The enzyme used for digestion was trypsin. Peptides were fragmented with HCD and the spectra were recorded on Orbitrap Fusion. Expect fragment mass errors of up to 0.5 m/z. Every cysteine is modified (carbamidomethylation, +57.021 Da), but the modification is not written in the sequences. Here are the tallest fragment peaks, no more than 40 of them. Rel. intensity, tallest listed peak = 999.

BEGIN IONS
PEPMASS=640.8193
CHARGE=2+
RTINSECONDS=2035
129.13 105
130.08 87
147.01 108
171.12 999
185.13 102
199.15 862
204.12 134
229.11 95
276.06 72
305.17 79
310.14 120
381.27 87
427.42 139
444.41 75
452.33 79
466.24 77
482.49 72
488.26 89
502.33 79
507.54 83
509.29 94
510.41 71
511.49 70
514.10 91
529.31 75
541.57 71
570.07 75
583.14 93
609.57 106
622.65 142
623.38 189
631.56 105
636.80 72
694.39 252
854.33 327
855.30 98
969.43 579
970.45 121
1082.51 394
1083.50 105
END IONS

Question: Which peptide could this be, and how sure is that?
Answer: {"VVIDCANGAAYK": "99%"}

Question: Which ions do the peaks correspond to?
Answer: y1-H2O = 129.13; y1 = 147.01; a2 = 171.12; b2 = 199.15; y2 = 310.14; y3 = 381.27; b4 = 427.42; y4 = 452.33; y5 = 509.29; y6 = 623.38; y7 = 694.39; y8 = 854.33; y8+i = 855.30; y9 = 969.43; y9+i = 970.45; y10 = 1082.51; y10+i = 1083.50